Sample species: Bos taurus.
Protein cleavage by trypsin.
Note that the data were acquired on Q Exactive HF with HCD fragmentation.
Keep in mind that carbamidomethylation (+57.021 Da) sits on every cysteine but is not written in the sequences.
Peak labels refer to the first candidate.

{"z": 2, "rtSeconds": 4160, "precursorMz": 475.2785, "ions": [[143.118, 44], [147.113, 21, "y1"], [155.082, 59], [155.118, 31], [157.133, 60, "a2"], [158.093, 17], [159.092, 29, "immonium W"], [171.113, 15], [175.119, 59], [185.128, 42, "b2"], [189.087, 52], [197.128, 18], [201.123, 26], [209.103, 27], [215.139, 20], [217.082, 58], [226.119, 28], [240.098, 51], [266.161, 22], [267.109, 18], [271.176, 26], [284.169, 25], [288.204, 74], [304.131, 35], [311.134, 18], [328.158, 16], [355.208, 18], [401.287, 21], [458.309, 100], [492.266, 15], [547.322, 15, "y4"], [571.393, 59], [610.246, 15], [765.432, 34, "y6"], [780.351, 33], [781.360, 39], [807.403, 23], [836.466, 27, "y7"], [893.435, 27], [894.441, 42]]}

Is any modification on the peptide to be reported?
Negative.

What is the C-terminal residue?
K, lysine.

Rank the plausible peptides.
1. LAAFWLTK, very strong
Further peaks fit a co-eluting peptide: AVEHLDDLPGALSELSDLHAHK, 5+, precursor 474.24. Ions: b2 (171.113), y2 (284.169), y3 (355.208), y4 (492.266), b7 (780.351), b8 (893.435)